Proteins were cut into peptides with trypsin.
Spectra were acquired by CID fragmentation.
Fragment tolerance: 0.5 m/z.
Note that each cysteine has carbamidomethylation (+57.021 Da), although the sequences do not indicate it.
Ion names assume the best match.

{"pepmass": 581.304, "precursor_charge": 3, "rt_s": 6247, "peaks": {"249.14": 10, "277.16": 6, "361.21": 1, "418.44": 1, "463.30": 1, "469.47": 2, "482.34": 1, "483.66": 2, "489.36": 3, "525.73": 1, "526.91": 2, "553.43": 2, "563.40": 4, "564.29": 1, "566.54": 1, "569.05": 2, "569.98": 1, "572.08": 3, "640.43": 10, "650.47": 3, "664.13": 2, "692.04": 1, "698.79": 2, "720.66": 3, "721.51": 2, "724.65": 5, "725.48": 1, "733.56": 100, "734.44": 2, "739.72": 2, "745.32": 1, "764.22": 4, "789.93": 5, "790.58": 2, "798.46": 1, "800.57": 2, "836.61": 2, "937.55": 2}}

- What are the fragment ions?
  y5 at 553.43 | y6 +P at 650.47 | y9 +TDA at 937.55 | y9^2+ at 469.47 | y12^2+ +DNL at 640.43 | y13^2+ +W at 733.56 | y13^3+ at 489.36 | a2 at 249.14

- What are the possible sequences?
  YLWDNLTDAPHGIVK [confident]

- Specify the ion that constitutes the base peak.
  m/z: 733.56 | Ion: y13^2+ | Description: the last 13 residues (WDNLTDAPHGIVK), charge 2+

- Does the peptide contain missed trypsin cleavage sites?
  There are none.

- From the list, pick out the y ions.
  y5, y6, y9, y12 and y13.